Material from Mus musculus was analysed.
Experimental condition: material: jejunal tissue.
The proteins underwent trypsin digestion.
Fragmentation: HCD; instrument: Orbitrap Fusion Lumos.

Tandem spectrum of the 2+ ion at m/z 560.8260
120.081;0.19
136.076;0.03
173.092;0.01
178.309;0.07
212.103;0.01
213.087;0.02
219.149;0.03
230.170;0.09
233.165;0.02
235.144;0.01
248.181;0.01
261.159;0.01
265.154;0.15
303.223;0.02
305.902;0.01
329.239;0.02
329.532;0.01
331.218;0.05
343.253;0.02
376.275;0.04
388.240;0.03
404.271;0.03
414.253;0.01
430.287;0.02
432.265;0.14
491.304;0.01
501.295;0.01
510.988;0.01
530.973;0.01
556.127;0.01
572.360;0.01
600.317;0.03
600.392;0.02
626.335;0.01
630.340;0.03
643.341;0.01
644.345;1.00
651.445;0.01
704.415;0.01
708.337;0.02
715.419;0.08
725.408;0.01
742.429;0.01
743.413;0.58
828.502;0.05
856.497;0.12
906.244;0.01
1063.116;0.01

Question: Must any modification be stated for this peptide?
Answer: Yes, this peptide has a TMT 6/10/11-plex tag on the N-terminus.

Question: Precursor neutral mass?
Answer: 1119.637 Da, calculated as (m/z − 1.00728) × 2.

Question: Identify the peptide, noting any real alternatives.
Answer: (tmt)-TTPDVIFV, 0.98

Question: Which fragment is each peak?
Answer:
120.081  immonium F
213.087  int(PD)
230.170  tag ion
233.165  int(IF-CO)
261.159  int(IF)
265.154  y2
303.223  a1
331.218  b1
404.271  a2
414.253  b2-H2O
432.265  b2
626.335  b4-H2O
644.345  b4
715.419  a5
725.408  b5-H2O
743.413  b5
828.502  a6
856.497  b6

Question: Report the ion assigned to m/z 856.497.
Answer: That's b6 at m/z 856.497, in other words the first 6 residues (TTPDVI), charge 1+.

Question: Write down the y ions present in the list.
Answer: y2.

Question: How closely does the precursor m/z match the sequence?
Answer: Error in ppm: -0.4 (calculated m/z 560.8262).